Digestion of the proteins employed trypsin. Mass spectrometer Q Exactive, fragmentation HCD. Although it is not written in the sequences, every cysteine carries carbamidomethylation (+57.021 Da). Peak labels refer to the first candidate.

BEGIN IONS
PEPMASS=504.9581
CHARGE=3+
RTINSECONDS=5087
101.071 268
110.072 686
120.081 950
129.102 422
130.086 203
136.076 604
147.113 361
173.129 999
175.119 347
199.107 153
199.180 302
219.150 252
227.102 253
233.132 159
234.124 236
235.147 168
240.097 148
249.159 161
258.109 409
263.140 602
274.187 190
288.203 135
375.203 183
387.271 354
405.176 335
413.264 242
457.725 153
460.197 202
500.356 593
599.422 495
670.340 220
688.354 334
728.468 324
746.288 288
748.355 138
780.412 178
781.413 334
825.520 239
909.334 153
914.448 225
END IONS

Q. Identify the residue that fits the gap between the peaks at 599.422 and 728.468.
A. The observed gap, 129.046, agrees with the residue mass of glutamate (E), 129.043.

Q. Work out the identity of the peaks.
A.
m/z 175.119: y1 +R
m/z 274.187: y2 +V
m/z 387.271: y3 +L
m/z 500.356: y4 +L
m/z 599.422: y5 +V
m/z 728.468: y6 +E
m/z 825.520: y7 +P
m/z 413.264: y7²⁺
m/z 688.354: b7
m/z 914.448: b9 +PE
m/z 457.725: b9²⁺
m/z 670.340: b7-H2O
m/z 110.072: H immonium

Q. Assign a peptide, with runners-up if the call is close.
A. ALHHGTAPEVLLVR
Confidence: 99%

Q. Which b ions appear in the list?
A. b7 and b9.